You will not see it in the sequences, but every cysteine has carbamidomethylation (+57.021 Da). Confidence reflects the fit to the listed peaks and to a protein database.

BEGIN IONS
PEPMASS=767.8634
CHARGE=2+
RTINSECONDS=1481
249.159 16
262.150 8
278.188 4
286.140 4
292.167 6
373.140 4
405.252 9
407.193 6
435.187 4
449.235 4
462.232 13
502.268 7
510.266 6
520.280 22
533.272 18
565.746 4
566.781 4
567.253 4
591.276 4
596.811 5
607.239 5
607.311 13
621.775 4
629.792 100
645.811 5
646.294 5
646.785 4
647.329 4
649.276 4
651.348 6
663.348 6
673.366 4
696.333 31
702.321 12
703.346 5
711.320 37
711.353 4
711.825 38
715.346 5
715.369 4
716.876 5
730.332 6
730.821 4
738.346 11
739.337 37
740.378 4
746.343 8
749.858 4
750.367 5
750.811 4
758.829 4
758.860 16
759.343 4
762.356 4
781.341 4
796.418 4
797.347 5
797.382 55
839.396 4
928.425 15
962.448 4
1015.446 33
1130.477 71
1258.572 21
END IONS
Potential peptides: {"LYKDSMTYAAESR": "confident, 99%"}
Elemental formula: C66H103N17O23S
Calculated monoisotopic mass: 1533.7133 Da
Precursor error: -0.7 ppm
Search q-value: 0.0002
Precursor neutral mass: 1533.712 Da
Peaks accounted for: 629.79 (y11^2); 1130.48 (y10); 797.38 (y7); 711.83 (y12^2 M+1); 711.32 (y12^2); 1015.45 (y9); 696.33 (y6); 520.28 (b4); 1258.57 (y11); 533.27 (y5); 758.86 (p-H2O^2); 249.16 (a2); 928.43 (y8); 607.31 (b5); 462.23 (y4); 702.32 (y12-H2O^2); 738.35 (b6); 405.25 (b3); 262.15 (y2); 502.27 (b4-H2O); 407.19 (internal-YKD); 292.17 (internal-YK); 565.75 (y10^2); 435.19 (internal-YAAE); 839.40 (b7); 759.34 (p-NH3^2)

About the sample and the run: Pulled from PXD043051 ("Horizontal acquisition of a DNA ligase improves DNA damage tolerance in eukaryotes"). Biological source: Adineta vaga. Sample conditions: material: whole animal soluble protein extract. Enzymatic digestion was performed using trypsin. Analysis was carried out on timsTOF Pro.